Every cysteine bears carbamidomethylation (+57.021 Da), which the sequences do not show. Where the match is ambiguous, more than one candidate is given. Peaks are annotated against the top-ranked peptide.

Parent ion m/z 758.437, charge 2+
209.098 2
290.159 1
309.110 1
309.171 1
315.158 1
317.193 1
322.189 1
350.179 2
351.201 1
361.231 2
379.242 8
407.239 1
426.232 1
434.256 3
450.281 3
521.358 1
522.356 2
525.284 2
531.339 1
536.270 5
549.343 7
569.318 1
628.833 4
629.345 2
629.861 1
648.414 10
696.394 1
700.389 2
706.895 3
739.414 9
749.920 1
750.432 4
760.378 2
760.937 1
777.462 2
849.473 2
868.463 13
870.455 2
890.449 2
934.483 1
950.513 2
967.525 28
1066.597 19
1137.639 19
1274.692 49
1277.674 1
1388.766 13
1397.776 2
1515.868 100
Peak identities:
* 361.23 = b3-H2O+
* 379.24 = b3+
* 407.24 = int HAVV
* 450.28 = b4+
* 525.28 = y4+
* 531.34 = b5-H2O+
* 549.34 = b5+
* 569.32 = y10++
* 628.83 = y11-H2O++
* 629.35 = y11-NH3++
* 648.41 = b6+
* 739.41 = y6+
* 749.92 = precursor-NH3++
* 777.46 = b7+
* 868.46 = y7+
* 950.51 = y8-NH3+
* 967.53 = y8+
* 1066.60 = y9+
* 1137.64 = y10+
* 1274.69 = y11+
* 1515.87 = precursor+
Best match: KLHAVVETLVNHR [very strong]
Monoisotopic mass: 1514.8681 Da
Cleavages seen: 7 of 12
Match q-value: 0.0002
Protein match: Sorting nexin-1 (Snx1, Q9WV80)
Species: Mus musculus
Measured neutral mass: 1514.859 Da

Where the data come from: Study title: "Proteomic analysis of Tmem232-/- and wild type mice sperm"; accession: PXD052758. The sample was sourced from Mus musculus. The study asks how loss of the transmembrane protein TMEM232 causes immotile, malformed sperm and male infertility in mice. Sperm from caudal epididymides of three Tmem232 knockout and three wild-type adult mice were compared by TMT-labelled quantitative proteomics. Digestion protease: trypsin. The instrument used was timsTOF Pro. Fragment m/z values are singly charged equivalents where a charge could be assigned, and as recorded otherwise.